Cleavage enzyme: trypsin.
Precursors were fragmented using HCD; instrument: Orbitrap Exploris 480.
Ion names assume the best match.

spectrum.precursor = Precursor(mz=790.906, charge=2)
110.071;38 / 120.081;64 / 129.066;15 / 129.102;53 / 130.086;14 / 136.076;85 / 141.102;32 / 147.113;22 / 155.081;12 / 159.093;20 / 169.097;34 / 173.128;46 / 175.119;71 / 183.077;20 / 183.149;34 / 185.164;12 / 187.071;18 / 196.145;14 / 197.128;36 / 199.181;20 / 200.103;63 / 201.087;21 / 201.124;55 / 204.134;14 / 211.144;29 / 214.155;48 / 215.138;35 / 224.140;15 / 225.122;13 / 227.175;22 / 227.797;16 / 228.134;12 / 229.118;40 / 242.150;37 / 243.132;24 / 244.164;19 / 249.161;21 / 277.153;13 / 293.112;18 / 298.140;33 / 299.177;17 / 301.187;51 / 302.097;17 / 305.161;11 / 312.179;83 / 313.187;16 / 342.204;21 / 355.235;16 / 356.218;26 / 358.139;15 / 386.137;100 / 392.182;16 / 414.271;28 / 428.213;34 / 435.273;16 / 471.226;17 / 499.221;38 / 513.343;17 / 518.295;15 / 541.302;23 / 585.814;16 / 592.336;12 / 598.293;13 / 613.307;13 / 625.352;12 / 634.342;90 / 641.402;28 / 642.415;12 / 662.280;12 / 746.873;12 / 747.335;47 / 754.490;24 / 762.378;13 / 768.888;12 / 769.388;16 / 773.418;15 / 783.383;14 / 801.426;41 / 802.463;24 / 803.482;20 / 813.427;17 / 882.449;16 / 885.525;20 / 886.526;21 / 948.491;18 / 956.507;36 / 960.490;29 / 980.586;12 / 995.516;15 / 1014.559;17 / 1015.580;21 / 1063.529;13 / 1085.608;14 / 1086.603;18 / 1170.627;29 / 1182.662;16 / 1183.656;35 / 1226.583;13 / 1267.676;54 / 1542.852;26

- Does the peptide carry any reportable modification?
  No.

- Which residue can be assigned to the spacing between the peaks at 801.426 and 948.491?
  The peaks are 147.065 apart, matching phenylalanine (F) with residue mass 147.068.

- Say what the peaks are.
  147.113	y1
204.134	y2
801.426	y7
948.491	y8
1226.583	y10
242.150	b2
355.235	b3
518.295	b4
1063.529	b8
129.102	y1-H2O
130.086	y1-NH3
224.140	b2-H2O
225.122	b2-NH3
762.378	b6-H2O
214.155	a2
120.081	F immonium
136.076	Y immonium
159.093	W immonium

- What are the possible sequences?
  QLLYDFPWTNVGK [confident, 99%]

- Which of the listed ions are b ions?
  b2, b3, b4 and b8.

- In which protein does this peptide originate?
  FERM domain-containing protein 6 (Frmd6, Q8C0V9), residues 267 to 279.

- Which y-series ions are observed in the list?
  y1, y2, y7, y8 and y10.